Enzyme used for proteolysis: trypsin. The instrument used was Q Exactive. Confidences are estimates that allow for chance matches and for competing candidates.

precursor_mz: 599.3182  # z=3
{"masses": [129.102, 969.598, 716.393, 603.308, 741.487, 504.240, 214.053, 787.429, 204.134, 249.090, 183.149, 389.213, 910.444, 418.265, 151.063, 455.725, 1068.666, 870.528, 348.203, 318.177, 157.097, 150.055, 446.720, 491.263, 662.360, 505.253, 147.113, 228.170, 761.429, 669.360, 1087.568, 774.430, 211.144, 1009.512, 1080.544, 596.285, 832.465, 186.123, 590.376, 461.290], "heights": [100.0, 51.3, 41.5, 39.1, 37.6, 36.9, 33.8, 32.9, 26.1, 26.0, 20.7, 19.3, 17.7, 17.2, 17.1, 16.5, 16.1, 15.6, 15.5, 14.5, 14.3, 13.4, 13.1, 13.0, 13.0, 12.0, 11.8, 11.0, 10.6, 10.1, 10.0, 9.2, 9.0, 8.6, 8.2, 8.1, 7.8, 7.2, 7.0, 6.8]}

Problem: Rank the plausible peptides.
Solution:
#1 TM(ox)PLHISNVALVDANGK - high

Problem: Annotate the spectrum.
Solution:
  129.102 y1-18
  147.113 y1
  183.149 int(PL-28)
  186.123 y2-18
  204.134 y2
  211.144 int(PL)
  249.090 b2
  318.177 y3
  348.203 int(PLH)
  389.213 y4
  446.720 b8-18(2+)
  455.725 b8(2+)
  504.240 y5
  596.285 b5
  603.308 y6
  662.360 int(PLHISN)
  669.360 y13(2+)
  716.393 y7
  774.430 y15(2+)
  787.429 y8
  910.444 b8
  1009.512 b9
  1080.544 b10
  1087.568 y11
Looks chimeric with: KVVEPLITLGK (2+), giving b2 228.170, y4 418.265, y7 741.487, y8 870.528, y9 969.598, y10 1068.666